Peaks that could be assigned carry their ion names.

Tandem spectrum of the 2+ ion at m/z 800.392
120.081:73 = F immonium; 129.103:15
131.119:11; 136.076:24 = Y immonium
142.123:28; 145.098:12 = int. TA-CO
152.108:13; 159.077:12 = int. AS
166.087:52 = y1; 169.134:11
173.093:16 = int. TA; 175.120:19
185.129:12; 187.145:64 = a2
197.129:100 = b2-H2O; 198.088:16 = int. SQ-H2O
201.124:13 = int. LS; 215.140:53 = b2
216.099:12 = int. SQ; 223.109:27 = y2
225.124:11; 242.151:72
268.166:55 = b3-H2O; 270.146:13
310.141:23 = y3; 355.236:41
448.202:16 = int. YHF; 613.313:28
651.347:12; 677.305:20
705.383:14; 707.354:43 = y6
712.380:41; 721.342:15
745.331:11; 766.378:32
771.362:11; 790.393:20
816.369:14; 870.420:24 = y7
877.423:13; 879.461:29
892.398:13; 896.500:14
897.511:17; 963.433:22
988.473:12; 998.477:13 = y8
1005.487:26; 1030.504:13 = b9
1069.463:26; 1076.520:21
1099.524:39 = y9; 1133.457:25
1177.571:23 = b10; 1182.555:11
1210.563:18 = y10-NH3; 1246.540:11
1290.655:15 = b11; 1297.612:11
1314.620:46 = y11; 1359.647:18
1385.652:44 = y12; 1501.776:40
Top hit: LTASQTQYHFLSGF, probability 99%
Modifications: none
Chemical formula: C74H106N18O22
Share of listed intensity explained: 52%
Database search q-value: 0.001
Neutral mass: 1598.769 Da
Residues the ladder does not order: L1-T2, S4-Q5

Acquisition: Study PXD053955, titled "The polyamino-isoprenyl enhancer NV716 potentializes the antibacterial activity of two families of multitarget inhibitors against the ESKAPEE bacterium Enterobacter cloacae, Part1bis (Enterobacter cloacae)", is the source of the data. The analysed material came from Enterobacter cloacae. The study tests whether the membrane-permeabilizing enhancer NV716 lets oxadiazolone (OX) and cyclipostin/cyclophostin (CyC) inhibitors act on Enterobacter cloacae. It identifies their protein targets by click-chemistry activity-based protein profiling. Cultures were treated with alkyne probes iBPyneOX or CyC32yne plus NV716, or DMSO plus NV716 as the control. Biotin-clicked proteins were enriched on streptavidin and compared by label-free quantification. Sample details: strain: ATCC 23355; material: cell lysate; extract: streptavidin enrichment of click-labelled proteins. Peptides were produced with trypsin as the protease. Acquisition instrument: Q Exactive Plus. Fragment m/z values are singly charged equivalents where a charge could be assigned, and as recorded otherwise.